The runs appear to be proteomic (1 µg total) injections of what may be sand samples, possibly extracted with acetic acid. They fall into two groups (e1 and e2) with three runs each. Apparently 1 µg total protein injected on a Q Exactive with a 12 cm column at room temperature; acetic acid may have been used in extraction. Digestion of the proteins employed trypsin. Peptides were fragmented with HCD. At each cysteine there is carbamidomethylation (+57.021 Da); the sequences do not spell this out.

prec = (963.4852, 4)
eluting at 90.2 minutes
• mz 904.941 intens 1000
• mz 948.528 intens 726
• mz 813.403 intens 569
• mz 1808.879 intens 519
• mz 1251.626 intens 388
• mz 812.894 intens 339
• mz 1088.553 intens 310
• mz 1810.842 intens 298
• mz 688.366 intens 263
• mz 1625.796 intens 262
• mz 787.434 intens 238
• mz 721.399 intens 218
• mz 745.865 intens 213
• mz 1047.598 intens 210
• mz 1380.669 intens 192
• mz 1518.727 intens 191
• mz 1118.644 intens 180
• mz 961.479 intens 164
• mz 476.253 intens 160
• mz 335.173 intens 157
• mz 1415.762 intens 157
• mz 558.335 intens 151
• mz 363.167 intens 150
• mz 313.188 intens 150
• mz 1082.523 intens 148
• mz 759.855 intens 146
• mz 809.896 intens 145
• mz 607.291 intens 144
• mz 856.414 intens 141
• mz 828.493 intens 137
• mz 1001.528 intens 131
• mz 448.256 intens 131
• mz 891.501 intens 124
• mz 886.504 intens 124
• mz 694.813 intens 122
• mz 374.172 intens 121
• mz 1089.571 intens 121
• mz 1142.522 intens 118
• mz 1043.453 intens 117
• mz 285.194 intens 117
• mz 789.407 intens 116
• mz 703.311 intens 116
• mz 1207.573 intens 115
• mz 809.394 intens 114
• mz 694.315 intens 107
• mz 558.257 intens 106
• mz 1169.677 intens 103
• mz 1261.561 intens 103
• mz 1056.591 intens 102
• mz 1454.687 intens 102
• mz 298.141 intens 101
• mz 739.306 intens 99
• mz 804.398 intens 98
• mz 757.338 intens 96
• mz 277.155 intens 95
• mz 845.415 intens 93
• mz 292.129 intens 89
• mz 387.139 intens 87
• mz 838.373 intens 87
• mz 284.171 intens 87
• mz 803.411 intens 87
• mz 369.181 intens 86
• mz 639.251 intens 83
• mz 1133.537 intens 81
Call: AGAYLMSDMAHISGLVAAGLIPSPFEYSDVVTTTTHK
Est. probability: 99%
Modifications: none
Calculated mass: 3849.8957 Da
Error: +4.1 ppm
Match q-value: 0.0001
Precursor neutral mass: 3849.912 Da
Assignments: y2 at 284.171 | y6 at 688.366 | y7 at 787.434 | y8 at 886.504 | y9 at 1001.528 | y10 at 1088.553 | y11 at 1251.626 | y12 at 1380.669 | y14²⁺ at 812.894 | y15²⁺ at 856.414 | y16 at 1808.879 | y16²⁺ at 904.941 | y17²⁺ at 961.479 | b4 at 363.167 | b5 at 476.253 | b6 at 607.291 | b7 at 694.315 | b12 at 1261.561 | b14²⁺ at 703.311 | b15 at 1518.727 | b15²⁺ at 759.855 | b16²⁺ at 809.394 | y14-NH3²⁺ at 804.398 | a4 at 335.173 | a5 at 448.256 | int. YL at 277.155 | int. GAY at 292.129 | int. AAGL at 313.188 | int. PFE at 374.172 | int. PSPFE at 558.257 | b16²⁺ M+1 at 809.896